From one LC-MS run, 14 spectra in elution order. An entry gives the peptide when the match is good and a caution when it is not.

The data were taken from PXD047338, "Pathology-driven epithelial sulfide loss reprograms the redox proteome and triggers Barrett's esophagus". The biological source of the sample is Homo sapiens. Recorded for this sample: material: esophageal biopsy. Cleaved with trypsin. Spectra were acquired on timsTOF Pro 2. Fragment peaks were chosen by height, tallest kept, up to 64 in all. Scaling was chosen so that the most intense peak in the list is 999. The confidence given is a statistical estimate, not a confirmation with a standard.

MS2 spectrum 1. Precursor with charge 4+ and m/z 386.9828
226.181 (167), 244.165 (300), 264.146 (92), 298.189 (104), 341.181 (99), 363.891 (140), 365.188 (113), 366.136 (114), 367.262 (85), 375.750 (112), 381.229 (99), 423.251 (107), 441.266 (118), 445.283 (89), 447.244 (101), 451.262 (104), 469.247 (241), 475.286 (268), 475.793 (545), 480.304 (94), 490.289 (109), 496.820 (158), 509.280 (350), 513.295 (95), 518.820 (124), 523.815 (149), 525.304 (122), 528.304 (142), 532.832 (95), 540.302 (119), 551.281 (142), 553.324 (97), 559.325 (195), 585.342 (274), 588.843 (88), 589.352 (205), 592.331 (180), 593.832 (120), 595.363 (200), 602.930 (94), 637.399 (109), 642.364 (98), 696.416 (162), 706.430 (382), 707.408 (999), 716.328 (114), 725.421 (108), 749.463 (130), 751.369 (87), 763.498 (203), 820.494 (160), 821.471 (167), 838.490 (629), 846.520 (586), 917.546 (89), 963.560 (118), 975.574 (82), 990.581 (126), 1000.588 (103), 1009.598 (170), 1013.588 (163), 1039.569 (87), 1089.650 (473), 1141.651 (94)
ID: SRPQVRPKPAPSPK - fairly high, 90%
Bonds covered: 6 of 13
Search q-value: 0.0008
Peak identities:
244.165	y2
469.247	b4
821.471	b7
475.286	b8 2+
523.815	b9 2+
559.325	b10 2+
706.430	y7-H2O
642.364	b12-H2O 2+

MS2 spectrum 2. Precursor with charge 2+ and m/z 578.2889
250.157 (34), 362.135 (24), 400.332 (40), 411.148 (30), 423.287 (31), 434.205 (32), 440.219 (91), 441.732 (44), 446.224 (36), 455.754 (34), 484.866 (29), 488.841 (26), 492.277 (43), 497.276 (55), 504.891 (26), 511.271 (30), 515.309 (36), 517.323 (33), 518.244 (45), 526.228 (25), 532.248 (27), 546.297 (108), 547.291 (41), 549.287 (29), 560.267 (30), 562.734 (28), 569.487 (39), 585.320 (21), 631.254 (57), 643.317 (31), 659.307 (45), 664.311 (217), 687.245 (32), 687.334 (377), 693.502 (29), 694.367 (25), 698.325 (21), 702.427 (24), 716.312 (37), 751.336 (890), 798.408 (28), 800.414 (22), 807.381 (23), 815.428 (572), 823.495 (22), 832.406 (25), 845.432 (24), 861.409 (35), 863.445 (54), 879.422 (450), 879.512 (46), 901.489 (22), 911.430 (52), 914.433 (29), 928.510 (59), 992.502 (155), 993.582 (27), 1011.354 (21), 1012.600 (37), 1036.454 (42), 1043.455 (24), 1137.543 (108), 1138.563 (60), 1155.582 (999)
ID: YLKSDNM(ox)IR - high, 99%
Bonds covered: 5 of 8
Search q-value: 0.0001
Peak identities:
549.287	y4
664.311	y5
751.336	y6
879.422	y7
440.219	y7 2+
992.502	y8
492.277	b4
532.248	y4-NH3
687.334	y6-CH4SO
815.428	y7-CH4SO
861.409	y7-H2O
928.510	y8-CH4SO
1155.582	prec

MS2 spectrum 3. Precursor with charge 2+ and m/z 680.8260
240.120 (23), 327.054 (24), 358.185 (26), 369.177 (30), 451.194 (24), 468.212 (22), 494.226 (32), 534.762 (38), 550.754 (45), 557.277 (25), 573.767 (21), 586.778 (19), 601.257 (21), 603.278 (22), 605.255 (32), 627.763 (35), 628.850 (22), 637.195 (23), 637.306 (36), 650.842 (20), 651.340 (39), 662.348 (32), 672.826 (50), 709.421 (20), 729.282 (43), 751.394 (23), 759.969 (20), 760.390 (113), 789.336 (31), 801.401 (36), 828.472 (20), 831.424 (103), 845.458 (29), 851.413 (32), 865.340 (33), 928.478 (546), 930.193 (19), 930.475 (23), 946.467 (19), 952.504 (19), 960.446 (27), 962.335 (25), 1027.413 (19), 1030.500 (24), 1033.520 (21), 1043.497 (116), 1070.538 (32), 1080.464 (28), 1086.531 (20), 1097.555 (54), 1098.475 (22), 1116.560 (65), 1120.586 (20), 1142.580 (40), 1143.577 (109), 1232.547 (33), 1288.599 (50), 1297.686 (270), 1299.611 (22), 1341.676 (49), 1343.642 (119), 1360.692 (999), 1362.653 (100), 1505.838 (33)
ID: AM(ox)VDPAQTVEQR - fairly high, 90%
Bonds covered: 5 of 11
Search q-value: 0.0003
Peak identities:
760.390	y6
831.424	y7
928.478	y8
1043.497	y9
1142.580	y10
601.257	b6
369.177	b4-CH4SO

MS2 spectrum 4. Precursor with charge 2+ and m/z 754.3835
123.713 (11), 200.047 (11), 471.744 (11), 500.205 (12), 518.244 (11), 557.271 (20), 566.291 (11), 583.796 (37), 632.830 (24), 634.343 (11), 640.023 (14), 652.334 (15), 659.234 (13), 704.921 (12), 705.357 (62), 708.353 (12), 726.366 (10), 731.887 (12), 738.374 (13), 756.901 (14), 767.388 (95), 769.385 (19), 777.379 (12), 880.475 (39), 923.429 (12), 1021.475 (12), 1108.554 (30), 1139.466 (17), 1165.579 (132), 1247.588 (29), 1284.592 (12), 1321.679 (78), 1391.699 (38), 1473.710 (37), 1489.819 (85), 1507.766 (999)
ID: VSGVGNNISFEEKK - fairly high, 90%
Bonds covered: 6 of 13
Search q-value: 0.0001
Peak identities:
767.388	y6
880.475	y7
1108.554	y9
1165.579	y10
632.830	y11 2+
1321.679	y12
652.334	y12-H2O 2+
1391.699	y13-NH3
1507.766	prec

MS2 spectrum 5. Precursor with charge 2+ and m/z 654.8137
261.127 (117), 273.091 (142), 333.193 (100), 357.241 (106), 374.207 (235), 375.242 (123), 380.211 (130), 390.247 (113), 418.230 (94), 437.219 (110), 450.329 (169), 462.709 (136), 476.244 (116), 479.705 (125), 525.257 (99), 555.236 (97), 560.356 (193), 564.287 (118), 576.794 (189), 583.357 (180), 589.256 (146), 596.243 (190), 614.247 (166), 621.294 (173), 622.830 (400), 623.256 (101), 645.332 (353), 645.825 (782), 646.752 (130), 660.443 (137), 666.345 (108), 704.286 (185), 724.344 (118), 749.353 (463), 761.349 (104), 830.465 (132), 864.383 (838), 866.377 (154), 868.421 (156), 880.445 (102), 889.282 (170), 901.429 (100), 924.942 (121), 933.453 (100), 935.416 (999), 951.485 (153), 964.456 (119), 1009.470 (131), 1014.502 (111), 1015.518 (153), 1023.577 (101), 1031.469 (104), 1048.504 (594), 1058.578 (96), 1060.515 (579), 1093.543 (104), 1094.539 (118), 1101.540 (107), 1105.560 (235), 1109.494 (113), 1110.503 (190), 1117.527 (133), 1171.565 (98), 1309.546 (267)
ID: M(ox)LLTNTQDNSR - fairly high, 90%
Bonds covered: 3 of 10
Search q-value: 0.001
Peak identities:
935.416	y8
1048.504	y9
261.127	b2
374.207	b3
933.453	b8
1031.469	y9-NH3

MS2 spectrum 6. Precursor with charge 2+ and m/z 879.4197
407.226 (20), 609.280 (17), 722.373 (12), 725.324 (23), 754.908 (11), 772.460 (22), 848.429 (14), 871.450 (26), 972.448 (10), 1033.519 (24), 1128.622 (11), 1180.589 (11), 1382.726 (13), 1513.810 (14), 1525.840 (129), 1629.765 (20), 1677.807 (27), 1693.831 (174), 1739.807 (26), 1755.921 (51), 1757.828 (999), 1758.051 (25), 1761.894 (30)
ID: KM(ox)TSNFPVDLSDYPK - fairly high, 90%
Bonds covered: 6 of 14
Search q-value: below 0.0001
Peak identities:
407.226	y3
609.280	y5
722.373	y6
1033.519	y9
1180.589	y10
1629.765	y14
725.324	b6

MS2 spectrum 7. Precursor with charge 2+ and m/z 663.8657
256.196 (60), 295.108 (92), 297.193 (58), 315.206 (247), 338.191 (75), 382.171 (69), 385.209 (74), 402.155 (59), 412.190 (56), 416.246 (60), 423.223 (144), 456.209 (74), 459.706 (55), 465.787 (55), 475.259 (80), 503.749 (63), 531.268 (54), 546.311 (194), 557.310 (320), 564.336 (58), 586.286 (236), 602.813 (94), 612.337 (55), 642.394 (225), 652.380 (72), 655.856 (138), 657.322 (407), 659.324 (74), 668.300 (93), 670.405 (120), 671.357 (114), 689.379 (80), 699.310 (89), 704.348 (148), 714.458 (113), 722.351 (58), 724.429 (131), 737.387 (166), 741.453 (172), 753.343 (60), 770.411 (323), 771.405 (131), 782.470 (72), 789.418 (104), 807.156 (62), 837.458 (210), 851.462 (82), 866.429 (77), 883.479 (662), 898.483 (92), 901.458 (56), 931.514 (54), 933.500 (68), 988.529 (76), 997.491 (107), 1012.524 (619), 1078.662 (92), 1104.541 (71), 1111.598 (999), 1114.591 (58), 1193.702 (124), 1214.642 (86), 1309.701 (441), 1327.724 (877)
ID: SKVELIAYFEK - high, 99%
Bonds covered: 7 of 10
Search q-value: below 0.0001
Peak identities:
423.223	y3
586.286	y4
657.322	y5
770.411	y6
883.479	y7
1012.524	y8
1111.598	y9
315.206	b3
670.405	b6
741.453	b7
297.193	b3-H2O
724.429	b7-NH3

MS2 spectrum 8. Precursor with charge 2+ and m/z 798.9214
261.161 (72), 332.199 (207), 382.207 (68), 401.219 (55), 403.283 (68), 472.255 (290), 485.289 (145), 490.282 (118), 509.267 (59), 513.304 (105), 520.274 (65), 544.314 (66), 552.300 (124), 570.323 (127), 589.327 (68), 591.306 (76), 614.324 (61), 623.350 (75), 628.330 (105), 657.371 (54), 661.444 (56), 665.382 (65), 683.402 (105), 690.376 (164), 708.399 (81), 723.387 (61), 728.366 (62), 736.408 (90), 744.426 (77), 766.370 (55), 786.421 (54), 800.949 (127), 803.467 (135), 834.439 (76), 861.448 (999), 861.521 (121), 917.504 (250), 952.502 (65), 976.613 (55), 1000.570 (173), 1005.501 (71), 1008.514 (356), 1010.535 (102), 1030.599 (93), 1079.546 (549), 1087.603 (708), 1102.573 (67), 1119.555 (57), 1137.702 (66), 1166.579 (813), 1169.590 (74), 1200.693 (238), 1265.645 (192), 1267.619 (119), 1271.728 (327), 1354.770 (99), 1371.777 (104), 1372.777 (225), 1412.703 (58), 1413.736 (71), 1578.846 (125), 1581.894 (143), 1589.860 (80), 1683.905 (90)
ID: ALFVSAFPQQLTM(ox)K - fairly high, 90%
Bonds covered: 6 of 13
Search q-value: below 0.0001
Peak identities:
861.448	y7
1008.514	y8
1079.546	y9
1166.579	y10
1265.645	y11
1412.703	y12
332.199	b3
589.327	b6
736.408	b7
708.399	a7

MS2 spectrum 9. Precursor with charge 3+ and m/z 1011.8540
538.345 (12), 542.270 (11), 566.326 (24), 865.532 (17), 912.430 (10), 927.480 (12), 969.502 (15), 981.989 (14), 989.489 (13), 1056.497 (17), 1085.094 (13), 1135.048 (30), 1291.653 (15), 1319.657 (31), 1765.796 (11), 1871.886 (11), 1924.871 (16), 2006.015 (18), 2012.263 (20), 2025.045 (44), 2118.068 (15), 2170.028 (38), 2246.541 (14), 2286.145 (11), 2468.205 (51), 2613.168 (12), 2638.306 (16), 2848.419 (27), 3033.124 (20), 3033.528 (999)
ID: AGGPLGLSIVGGSDHSSHPFGVQEPGVFISK - low, 60%
Peak identities:
1056.497	y20 2+
2468.205	y24
2638.306	y26
1319.657	y26 2+
2848.419	y28
566.326	b7
1135.048	b24-H2O 2+
3033.528	prec

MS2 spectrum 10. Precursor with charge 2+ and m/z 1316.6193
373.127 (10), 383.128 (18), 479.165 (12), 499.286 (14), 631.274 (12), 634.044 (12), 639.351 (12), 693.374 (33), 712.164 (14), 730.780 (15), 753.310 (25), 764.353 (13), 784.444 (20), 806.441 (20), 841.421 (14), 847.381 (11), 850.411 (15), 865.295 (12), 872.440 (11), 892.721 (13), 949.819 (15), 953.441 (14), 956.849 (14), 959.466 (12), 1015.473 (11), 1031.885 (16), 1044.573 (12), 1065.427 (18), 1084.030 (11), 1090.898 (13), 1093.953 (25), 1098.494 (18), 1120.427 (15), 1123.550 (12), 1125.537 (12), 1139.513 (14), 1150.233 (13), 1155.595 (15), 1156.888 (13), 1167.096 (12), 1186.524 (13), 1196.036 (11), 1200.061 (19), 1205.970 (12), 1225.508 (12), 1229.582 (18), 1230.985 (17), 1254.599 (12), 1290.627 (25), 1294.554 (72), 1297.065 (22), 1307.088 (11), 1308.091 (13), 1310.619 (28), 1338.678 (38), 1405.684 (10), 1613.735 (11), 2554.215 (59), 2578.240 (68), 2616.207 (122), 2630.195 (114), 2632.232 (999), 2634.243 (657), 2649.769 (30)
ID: SSFGGVQM(ox)EQVQPNSFSLGIFNSR - low, 60%
Peak identities:
693.374	y6
806.441	y7
1338.678	y12
1229.582	y22 2+
1294.554	b12
1308.091	prec-NH3 2+
2632.232	prec

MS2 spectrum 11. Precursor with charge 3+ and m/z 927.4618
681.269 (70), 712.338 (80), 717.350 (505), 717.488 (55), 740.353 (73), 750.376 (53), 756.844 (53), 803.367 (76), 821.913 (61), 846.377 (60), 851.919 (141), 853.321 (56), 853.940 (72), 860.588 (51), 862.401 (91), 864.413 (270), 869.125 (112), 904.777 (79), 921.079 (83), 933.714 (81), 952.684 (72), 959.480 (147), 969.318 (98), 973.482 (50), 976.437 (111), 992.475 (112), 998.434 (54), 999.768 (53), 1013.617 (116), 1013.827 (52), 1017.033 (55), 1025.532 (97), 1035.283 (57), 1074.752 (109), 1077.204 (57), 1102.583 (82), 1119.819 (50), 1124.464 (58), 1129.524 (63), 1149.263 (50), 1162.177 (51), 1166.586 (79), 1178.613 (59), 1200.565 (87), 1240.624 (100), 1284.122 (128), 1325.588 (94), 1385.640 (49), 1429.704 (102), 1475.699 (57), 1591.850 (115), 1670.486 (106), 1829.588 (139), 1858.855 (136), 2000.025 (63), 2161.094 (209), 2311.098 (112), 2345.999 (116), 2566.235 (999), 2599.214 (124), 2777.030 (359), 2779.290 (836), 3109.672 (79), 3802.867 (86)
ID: LTPEEDGVKVDVIM(ox)VFQFPSTEQR - fairly high, 90%
Bonds covered: 6 of 23
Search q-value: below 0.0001
Peak identities:
717.350	y6
864.413	y7
992.475	y8
1385.640	y11
2566.235	y22
2161.094	b19
2000.025	b18-CH4SO
1166.586	b21-NH3 2+

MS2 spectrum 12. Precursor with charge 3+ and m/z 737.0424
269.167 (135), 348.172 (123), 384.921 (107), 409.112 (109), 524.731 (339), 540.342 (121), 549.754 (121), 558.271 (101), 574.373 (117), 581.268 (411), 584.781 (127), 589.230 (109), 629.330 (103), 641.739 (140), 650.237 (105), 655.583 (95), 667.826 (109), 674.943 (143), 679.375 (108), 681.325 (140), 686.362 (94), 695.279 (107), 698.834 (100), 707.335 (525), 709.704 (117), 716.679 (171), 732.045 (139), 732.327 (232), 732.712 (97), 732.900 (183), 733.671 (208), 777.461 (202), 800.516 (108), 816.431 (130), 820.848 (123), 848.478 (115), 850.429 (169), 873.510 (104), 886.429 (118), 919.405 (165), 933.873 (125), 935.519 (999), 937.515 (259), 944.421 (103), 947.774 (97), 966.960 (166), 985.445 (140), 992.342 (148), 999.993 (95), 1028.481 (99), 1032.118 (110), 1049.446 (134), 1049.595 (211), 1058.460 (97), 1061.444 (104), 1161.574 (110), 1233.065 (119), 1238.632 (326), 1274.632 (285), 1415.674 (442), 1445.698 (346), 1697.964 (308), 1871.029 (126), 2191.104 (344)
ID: GGFKDTTPDELLSAVM(ox)TAVLK - fairly high, 90%
Bonds covered: 7 of 20
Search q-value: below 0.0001
Peak identities:
777.461	y7
848.478	y8
935.519	y9
707.335	b7
919.405	b9
524.731	b10 2+
581.268	b11 2+
1274.632	b12
681.325	b13 2+
1415.674	b14-NH3
966.960	b19-NH3 2+

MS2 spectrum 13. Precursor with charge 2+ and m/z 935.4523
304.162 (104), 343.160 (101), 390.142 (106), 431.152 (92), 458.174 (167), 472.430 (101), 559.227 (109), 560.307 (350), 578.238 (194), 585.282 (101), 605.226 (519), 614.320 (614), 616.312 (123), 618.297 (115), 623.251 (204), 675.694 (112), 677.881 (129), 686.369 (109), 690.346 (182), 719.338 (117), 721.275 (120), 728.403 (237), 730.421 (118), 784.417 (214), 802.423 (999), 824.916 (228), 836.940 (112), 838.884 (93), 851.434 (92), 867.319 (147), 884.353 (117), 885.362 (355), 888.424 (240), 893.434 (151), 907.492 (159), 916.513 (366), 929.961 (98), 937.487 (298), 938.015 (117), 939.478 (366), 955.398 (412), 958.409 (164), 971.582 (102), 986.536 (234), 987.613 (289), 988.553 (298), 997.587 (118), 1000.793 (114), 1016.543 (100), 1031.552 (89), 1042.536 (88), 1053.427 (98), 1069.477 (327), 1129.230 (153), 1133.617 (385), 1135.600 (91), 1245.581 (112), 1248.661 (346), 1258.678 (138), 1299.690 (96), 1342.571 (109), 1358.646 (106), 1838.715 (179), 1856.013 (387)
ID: (pyro)-QYNSFNFALLEDVQAK - fairly high, 90%
Bonds covered: 6 of 15
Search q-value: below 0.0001
Peak identities:
560.307	y5
802.423	y7
986.536	y9
1133.617	y10
623.251	b5
884.353	b7
955.398	b8
784.417	y7-H2O
458.174	b4-H2O
605.226	b5-H2O
867.319	b7-NH3
343.160	int(DVQ)

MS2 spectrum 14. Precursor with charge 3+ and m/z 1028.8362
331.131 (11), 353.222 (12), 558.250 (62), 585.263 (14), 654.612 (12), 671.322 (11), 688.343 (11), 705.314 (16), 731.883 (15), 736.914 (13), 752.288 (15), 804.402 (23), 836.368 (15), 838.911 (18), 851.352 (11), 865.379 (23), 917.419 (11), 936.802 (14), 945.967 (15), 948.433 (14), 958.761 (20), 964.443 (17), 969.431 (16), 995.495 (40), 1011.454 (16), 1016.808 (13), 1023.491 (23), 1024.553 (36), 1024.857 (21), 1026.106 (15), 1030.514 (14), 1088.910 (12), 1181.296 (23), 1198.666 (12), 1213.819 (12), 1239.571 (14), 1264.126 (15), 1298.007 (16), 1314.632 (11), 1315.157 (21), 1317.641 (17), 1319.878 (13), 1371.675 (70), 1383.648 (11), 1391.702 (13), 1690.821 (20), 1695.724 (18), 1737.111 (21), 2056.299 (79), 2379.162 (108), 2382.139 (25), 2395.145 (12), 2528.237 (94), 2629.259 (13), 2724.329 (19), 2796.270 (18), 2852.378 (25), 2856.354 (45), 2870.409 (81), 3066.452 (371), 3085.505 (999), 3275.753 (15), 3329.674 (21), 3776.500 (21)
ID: DVQNTFYDIVAELGAM(ox)EHAQAVDYIKK - low, 60%
Peak identities:
1264.126	y22 2+
1314.632	y23 2+
1371.675	y24 2+
2870.409	y25
558.250	b5
705.314	b6
2724.329	y24-H2O
2852.378	y25-H2O
851.352	b7-NH3